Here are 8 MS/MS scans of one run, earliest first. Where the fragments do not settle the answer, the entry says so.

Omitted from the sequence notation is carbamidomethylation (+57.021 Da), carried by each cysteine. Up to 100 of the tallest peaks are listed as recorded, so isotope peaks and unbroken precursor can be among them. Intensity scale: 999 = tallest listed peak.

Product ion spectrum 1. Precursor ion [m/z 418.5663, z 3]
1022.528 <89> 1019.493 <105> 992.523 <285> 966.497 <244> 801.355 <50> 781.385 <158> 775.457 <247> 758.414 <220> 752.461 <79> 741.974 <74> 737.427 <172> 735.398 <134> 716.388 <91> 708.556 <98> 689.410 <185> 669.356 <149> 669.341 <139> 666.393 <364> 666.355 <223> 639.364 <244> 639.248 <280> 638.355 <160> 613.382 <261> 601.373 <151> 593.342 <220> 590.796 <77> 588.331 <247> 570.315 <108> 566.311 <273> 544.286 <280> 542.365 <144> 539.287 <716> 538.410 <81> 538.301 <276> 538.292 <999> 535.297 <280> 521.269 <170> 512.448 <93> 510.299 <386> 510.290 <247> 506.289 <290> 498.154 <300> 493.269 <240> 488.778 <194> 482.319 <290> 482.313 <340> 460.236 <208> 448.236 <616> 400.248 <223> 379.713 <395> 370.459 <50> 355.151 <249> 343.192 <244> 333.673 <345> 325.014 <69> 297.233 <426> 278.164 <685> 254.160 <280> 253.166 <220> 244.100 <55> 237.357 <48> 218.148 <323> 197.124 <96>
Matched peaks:
m/z 218.148: y2 +AK
m/z 588.331: y6
m/z 716.388: y7 +Q
m/z 538.292: b4
m/z 666.355: b5 +Q
m/z 333.673: b5++
m/z 343.192: y4-NH3
m/z 570.315: y6-H2O
m/z 966.497: y9-H2O
m/z 253.166: b2-NH3
m/z 521.269: b4-NH3
m/z 1019.493: b9-NH3
m/z 510.290: a4
m/z 638.355: a5
Peptide matches:
* LRMHQIDAAAK - favoured
Measured neutral mass: 1252.677 Da

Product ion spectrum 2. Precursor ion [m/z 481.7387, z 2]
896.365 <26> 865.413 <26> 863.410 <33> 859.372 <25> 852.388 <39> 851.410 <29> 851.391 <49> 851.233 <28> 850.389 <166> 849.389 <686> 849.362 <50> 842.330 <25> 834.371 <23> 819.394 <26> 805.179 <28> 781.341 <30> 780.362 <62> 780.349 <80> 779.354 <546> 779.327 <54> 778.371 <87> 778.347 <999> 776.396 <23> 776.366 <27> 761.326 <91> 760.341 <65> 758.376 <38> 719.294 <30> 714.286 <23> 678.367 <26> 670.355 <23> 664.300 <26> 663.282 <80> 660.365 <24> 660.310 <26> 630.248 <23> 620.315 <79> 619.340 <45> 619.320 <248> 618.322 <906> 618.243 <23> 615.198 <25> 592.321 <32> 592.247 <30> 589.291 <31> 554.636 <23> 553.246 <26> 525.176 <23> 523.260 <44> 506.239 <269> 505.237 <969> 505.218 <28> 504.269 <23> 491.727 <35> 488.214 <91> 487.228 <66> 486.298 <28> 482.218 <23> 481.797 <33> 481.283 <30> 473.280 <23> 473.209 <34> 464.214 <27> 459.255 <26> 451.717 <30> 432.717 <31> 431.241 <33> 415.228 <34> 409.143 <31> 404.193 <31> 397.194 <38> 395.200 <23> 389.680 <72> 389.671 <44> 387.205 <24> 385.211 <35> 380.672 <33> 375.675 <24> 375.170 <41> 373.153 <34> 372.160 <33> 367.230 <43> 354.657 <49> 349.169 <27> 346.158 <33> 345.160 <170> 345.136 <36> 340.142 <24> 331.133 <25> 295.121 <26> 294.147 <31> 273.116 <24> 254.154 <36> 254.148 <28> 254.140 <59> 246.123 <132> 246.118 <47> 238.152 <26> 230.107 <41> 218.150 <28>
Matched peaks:
m/z 404.193: y3 +NDR
m/z 505.237: y4 +T
m/z 618.322: y5 +I
m/z 778.347: y6 +C
m/z 389.680: y6++
m/z 849.389: y7 +A
m/z 345.160: b3 +LAC
m/z 273.116: y2-NH3
m/z 487.228: y4-H2O
m/z 488.214: y4-NH3
m/z 760.341: y6-H2O
m/z 761.326: y6-NH3
m/z 380.672: y6-H2O++
m/z 375.170: int CIT
m/z 506.239: y4 isotope
m/z 779.354: y6 isotope
m/z 780.362: y6 2nd isotope
m/z 850.389: y7 isotope
m/z 851.391: y7 2nd isotope
m/z 852.388: y7 3rd isotope
Peptide matches:
* LACITNDR - secure
Monoisotopic mass: 961.4651 Da
Backbone bonds with an ion: 5 of 7
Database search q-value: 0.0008
Measured neutral mass: 961.463 Da

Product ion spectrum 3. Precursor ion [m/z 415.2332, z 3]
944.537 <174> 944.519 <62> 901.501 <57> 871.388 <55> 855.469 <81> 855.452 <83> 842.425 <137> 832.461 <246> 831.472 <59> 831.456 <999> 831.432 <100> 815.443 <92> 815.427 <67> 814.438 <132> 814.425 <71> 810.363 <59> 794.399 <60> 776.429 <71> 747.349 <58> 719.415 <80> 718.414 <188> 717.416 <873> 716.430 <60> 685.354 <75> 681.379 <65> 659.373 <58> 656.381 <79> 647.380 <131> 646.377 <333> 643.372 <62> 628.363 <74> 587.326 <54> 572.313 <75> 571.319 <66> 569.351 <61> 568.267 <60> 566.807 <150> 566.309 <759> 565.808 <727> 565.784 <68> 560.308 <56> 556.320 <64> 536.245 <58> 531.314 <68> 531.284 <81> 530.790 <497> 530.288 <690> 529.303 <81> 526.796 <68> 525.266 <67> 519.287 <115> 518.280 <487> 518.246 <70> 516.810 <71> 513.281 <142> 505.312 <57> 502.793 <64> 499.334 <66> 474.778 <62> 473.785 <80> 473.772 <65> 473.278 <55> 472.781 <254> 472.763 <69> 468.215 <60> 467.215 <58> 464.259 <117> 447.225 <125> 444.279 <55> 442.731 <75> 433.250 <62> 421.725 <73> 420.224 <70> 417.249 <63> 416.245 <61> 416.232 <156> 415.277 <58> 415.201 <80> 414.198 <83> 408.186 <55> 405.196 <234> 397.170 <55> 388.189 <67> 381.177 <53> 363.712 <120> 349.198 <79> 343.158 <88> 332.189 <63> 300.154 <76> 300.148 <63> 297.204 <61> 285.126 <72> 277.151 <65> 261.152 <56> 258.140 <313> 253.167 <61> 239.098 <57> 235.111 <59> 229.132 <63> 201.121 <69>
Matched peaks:
m/z 405.196: y3 +EEK
m/z 518.280: y4 +L
m/z 646.377: y5 +K
m/z 717.416: y6 +A
m/z 831.456: y7 +N
m/z 944.537: y8 +L
m/z 472.781: y8++
m/z 530.288: y9++ +D
m/z 565.808: y10++ +A
m/z 300.154: b3 +IAD
m/z 363.712: b7++
m/z 258.140: y2-H2O
m/z 628.363: y5-H2O
m/z 814.425: y7-NH3
m/z 464.259: y8-NH3++
m/z 414.198: int ADLN
m/z 519.287: y4 isotope
m/z 530.790: y9++ isotope
m/z 566.309: y10++ isotope
m/z 566.807: y10++ 2nd isotope
m/z 647.380: y5 isotope
m/z 718.414: y6 isotope
m/z 719.415: y6 2nd isotope
m/z 815.427: y7-NH3 isotope
m/z 832.461: y7 isotope
Peptide matches:
* IADLNAKLEEK - secure
Monoisotopic mass: 1242.6820 Da
Backbone bonds with an ion: 8 of 10
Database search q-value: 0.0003
Measured neutral mass: 1242.678 Da

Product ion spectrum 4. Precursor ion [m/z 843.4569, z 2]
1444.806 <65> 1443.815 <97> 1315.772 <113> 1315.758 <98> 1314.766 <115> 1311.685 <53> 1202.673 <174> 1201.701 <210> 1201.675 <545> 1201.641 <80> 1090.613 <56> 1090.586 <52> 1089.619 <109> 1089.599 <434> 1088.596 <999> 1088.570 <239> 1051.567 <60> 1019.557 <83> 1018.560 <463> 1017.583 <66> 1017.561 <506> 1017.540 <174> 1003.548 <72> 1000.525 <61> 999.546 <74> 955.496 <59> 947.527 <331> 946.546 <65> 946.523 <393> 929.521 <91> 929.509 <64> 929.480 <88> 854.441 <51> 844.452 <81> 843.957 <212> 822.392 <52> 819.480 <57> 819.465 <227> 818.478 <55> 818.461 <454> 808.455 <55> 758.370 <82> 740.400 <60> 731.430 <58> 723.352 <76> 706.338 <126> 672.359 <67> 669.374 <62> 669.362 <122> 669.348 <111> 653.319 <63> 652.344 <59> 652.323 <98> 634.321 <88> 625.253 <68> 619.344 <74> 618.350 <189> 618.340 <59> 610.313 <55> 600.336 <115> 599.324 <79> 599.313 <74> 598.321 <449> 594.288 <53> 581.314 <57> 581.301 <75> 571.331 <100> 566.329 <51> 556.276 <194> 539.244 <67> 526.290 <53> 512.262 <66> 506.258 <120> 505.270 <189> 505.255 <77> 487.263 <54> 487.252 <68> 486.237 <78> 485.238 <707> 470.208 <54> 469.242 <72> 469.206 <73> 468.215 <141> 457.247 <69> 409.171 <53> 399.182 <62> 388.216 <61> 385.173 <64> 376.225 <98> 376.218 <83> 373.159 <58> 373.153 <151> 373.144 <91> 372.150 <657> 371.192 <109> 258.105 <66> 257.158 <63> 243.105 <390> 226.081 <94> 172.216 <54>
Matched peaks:
m/z 376.218: y3 +TQK
m/z 505.255: y4 +E
m/z 618.350: y5 +I
m/z 731.430: y6 +L
m/z 818.461: y7 +S
m/z 946.523: y8 +Q
m/z 1017.561: y9 +A
m/z 1088.596: y10 +A
m/z 1201.675: y11 +L
m/z 1314.766: y12 +L
m/z 1443.815: y13 +E
m/z 243.105: b2 +NQ
m/z 372.150: b3 +E
m/z 485.238: b4 +L
m/z 598.321: b5 +L
m/z 669.362: b6 +A
m/z 740.400: b7 +A
m/z 955.496: b9 +QS
m/z 487.252: y4-H2O
m/z 600.336: y5-H2O
m/z 929.480: y8-NH3
m/z 999.546: y9-H2O
m/z 1000.525: y9-NH3
m/z 226.081: b2-NH3
m/z 468.215: b4-NH3
m/z 581.301: b5-NH3
m/z 652.323: b6-NH3
m/z 371.192: int QEL
m/z 373.153: b3 isotope
m/z 486.237: b4 isotope
m/z 599.324: b5 isotope
m/z 819.465: y7 isotope
m/z 947.527: y8 isotope
m/z 1018.560: y9 isotope
m/z 1019.557: y9 2nd isotope
m/z 1089.599: y10 isotope
m/z 1202.673: y11 isotope
m/z 1315.758: y12 isotope
m/z 1315.772: y12 isotope
m/z 1444.806: y13 isotope
Peptide matches:
* NQELLAAQSLIETQK - secure
Monoisotopic mass: 1684.8996 Da
Backbone bonds with an ion: 11 of 14
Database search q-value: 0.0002
Measured neutral mass: 1684.899 Da

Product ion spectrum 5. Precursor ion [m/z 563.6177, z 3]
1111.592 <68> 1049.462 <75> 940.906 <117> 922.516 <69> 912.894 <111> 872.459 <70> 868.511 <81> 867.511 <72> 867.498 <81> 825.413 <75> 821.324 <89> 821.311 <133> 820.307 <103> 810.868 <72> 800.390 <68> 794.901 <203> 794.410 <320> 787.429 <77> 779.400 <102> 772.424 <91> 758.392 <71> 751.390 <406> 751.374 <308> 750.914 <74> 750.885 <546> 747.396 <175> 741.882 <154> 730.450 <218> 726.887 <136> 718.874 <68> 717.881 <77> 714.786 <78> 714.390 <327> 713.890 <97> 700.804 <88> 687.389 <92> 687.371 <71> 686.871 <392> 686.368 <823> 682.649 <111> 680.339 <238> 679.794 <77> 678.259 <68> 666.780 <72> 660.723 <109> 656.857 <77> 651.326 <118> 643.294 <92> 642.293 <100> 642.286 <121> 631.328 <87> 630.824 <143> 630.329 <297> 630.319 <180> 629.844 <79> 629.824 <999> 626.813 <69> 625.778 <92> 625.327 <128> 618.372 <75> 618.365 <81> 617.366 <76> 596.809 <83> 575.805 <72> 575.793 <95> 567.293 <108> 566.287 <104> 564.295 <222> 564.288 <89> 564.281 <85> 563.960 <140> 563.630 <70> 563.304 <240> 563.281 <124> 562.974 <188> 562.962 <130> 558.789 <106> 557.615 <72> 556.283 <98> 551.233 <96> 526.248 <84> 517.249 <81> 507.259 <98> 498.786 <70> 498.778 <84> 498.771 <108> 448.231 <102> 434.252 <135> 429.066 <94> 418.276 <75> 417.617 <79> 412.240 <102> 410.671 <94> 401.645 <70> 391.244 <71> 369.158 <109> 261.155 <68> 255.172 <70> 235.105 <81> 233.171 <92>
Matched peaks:
m/z 617.366: y5
m/z 730.450: y6 +I
m/z 867.511: y7 +H
m/z 434.252: y7++
m/z 498.778: y8++ +E
m/z 1111.592: y9 +D
m/z 556.283: y9++
m/z 629.824: y10++ +F
m/z 686.368: y11++ +I
m/z 750.885: y12++ +E
m/z 794.410: y13++ +S
m/z 741.882: y12-H2O++
m/z 557.615: precursor-H2O+++
m/z 630.329: y10++ isotope
m/z 630.824: y10++ 2nd isotope
m/z 631.328: y10++ 3rd isotope
m/z 686.871: y11++ isotope
m/z 687.371: y11++ 2nd isotope
m/z 751.390: y12++ isotope
Peptide matches:
* TSEIFDEHISLLER - secure
Monoisotopic mass: 1687.8417 Da
Backbone bonds with an ion: 9 of 13
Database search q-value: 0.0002
Measured neutral mass: 1687.831 Da

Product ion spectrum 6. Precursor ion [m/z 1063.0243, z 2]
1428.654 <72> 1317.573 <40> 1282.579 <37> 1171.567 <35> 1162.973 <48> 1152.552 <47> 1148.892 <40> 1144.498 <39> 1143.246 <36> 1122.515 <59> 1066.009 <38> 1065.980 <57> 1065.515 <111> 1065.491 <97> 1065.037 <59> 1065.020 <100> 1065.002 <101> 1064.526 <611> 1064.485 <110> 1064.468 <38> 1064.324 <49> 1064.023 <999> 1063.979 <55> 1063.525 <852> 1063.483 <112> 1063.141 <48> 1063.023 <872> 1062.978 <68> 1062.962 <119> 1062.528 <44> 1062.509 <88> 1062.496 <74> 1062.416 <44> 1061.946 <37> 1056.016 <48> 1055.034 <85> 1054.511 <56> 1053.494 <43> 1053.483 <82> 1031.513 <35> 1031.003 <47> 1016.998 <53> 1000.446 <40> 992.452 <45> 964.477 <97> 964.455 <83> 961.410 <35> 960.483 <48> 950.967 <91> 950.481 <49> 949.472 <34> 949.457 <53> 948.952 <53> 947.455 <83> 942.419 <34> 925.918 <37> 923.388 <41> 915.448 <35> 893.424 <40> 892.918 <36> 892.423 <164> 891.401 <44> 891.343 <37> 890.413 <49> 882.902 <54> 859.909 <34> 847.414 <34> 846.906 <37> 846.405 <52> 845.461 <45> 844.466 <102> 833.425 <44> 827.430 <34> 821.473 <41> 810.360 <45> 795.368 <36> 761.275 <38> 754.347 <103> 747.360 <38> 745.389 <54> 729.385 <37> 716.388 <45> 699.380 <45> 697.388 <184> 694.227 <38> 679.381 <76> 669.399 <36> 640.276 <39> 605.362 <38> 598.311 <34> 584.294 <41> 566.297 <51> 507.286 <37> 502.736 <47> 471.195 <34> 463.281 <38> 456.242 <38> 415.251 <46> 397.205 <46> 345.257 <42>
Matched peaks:
m/z 605.362: y5
m/z 1152.552: y10
m/z 1428.654: y12 +FE
m/z 892.423: y16++
m/z 948.952: y17++ +I
m/z 456.242: b4
m/z 584.294: b6 +GA
m/z 697.388: b7 +L
m/z 844.466: b8 +F
m/z 716.388: y6-H2O
m/z 566.297: b6-H2O
m/z 679.381: b7-H2O
m/z 827.430: b8-NH3
m/z 1171.567: b11-H2O
m/z 1054.511: precursor-NH3++
m/z 1063.023: precursor++
m/z 892.918: y16++ isotope
m/z 893.424: y16++ 2nd isotope
m/z 949.457: y17++ isotope
m/z 1063.525: precursor++ isotope
m/z 1064.023: precursor++ 2nd isotope
Peptide matches:
* EVINGALFESESDEM[Oxidation]IVVK - probable
Monoisotopic mass: 2124.0297 Da
Backbone bonds with an ion: 8 of 18
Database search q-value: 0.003
Measured neutral mass: 2124.034 Da

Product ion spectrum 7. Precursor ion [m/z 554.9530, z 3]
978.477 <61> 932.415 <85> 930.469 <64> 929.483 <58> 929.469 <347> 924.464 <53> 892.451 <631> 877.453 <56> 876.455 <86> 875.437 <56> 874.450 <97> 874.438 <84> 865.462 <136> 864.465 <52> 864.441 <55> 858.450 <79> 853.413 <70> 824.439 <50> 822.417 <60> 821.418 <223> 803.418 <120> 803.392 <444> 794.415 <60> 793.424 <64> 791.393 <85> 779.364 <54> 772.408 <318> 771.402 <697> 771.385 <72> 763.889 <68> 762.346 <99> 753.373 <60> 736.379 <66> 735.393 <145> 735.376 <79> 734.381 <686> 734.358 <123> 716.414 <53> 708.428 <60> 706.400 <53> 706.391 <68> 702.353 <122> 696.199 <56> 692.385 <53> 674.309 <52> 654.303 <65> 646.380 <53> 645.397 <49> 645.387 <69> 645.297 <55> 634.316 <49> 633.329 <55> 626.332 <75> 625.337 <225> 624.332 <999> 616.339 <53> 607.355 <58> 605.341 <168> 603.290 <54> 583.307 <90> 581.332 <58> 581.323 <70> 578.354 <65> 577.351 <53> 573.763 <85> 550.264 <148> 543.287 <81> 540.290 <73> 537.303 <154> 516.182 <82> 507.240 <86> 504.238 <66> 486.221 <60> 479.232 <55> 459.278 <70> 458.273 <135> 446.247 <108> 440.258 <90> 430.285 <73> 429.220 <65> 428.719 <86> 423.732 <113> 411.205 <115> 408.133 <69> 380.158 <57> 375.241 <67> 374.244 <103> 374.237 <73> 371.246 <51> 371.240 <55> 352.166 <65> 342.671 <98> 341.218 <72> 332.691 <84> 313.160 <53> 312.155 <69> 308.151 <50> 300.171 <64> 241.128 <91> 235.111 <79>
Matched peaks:
m/z 374.237: y4
m/z 537.303: y5 +Y
m/z 624.332: y6 +S
m/z 771.402: y7 +F
m/z 929.469: y9 +SA
m/z 603.290: y11++ +FE
m/z 371.240: b3 +TRL
m/z 458.273: b4 +S
m/z 605.341: b5 +F
m/z 734.381: b6 +E
m/z 821.418: b7 +S
m/z 411.205: b7++
m/z 892.451: b8 +A
m/z 824.439: y8-H2O
m/z 241.128: b2-NH3
m/z 440.258: b4-H2O
m/z 803.392: b7-H2O
m/z 874.438: b8-H2O
m/z 706.391: a6
m/z 793.424: a7
m/z 459.278: b4 isotope
m/z 625.337: y6 isotope
m/z 772.408: y7 isotope
m/z 822.417: b7 isotope
m/z 875.437: b8-H2O isotope
m/z 930.469: y9 isotope
Peptide matches:
* TRLSFESAFSYLGGK - secure
Monoisotopic mass: 1661.8413 Da
Backbone bonds with an ion: 9 of 14
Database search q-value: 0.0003
Measured neutral mass: 1661.837 Da

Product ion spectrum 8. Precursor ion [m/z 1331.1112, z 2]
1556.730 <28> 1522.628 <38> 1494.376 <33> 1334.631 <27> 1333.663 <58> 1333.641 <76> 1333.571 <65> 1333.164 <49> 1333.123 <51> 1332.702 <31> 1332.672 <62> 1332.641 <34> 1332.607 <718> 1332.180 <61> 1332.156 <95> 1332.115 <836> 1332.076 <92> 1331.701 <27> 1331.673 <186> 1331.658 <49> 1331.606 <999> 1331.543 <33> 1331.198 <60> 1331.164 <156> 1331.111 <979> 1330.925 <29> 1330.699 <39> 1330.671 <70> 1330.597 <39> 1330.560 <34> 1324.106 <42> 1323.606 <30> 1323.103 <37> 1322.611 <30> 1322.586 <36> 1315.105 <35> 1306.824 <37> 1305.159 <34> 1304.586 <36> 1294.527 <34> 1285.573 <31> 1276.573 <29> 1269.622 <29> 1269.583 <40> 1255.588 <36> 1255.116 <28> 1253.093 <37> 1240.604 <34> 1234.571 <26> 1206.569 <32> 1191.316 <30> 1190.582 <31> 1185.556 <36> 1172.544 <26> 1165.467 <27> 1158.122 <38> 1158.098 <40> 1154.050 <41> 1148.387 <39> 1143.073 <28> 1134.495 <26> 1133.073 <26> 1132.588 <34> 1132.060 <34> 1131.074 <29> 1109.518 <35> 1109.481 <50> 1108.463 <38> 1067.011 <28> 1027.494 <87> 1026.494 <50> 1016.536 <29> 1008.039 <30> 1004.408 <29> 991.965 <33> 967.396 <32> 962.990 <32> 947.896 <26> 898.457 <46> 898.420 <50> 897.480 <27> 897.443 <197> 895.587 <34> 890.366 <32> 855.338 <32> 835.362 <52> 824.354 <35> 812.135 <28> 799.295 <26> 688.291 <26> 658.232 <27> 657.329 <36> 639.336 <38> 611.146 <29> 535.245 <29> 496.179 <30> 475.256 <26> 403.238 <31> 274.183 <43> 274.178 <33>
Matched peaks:
m/z 274.183: y2 +VR
m/z 403.238: y3 +E
m/z 897.443: y7
m/z 1026.494: y8 +E
m/z 688.291: b8
m/z 835.362: b9 +F
m/z 1108.463: b12 +MAA
m/z 1294.527: b14 +GE
m/z 1522.628: b16 +VE
m/z 1172.544: y21-NH3++
m/z 1322.611: precursor-NH3++
m/z 1331.111: precursor++
m/z 1323.103: precursor-NH3++ isotope
m/z 1323.606: precursor-NH3++ 2nd isotope
m/z 1324.106: precursor-NH3++ 3rd isotope
Peptide matches:
* AAASSADNFMAAGEVEIEPYYAEVR - secure
Monoisotopic mass: 2660.2064 Da
Backbone bonds with an ion: 9 of 24
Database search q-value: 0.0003
Measured neutral mass: 2660.208 Da

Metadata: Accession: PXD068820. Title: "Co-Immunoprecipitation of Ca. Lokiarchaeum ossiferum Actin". Sample origin: Candidatus Lokiarchaeum ossiferum. Mild formaldehyde crosslinking, detergent lysis, anti-Lokiactin or IgG magnetic-bead IP; on-bead LysC/trypsin digestion, C18 StageTips; nanoLC (Aurora C18, 60 min gradient) on timsTOF HT in DDA-PASEF mode; FragPipe label-free quantification. Conditions of this sample: material: formaldehyde-crosslinked cell lysate; treatment: anti-Lokiactin antibody pull-down; extract: immunoprecipitation, on-bead digest. The enzyme used for digestion was trypsin. Acquisition instrument: timsTOF HT.